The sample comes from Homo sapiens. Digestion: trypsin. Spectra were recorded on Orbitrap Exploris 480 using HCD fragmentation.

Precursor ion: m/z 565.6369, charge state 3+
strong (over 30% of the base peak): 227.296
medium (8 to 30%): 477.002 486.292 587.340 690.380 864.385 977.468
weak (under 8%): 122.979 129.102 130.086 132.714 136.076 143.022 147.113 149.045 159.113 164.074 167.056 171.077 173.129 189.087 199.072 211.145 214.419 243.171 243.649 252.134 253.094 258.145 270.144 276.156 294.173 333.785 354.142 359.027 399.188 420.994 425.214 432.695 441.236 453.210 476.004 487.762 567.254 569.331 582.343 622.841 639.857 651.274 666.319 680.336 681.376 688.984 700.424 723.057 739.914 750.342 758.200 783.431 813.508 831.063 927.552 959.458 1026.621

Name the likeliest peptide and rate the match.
{"ESVTDHVNLITPLEK": "very high, 99%"}

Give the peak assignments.
y1-H2O+ 129.102, y1-NH3+ 130.086, y1+ 147.113, a2+ 189.087, b2-H2O+ 199.072, int. PL 211.145, y4++ 243.649, int. DH 253.094, y2-H2O+ 258.145, y2+ 276.156, y5++ 294.173, int. TDH 354.142, b4-H2O+ 399.188, b8-H2O++ 432.695, int. TPLE 441.236, int. VTDH 453.210, y4+ 486.292, y5-H2O+ 569.331, y10++ 582.343, y5+ 587.340, y11++ 639.857, b6-H2O+ 651.274, y12-H2O++ 681.376, y12++ 690.380, y6+ 700.424, y13++ 739.914, b7-H2O+ 750.342, y14++ 783.431, y7+ 813.508, b8-H2O+ 864.385, y8+ 927.552, b9-H2O+ 977.468, y9+ 1026.621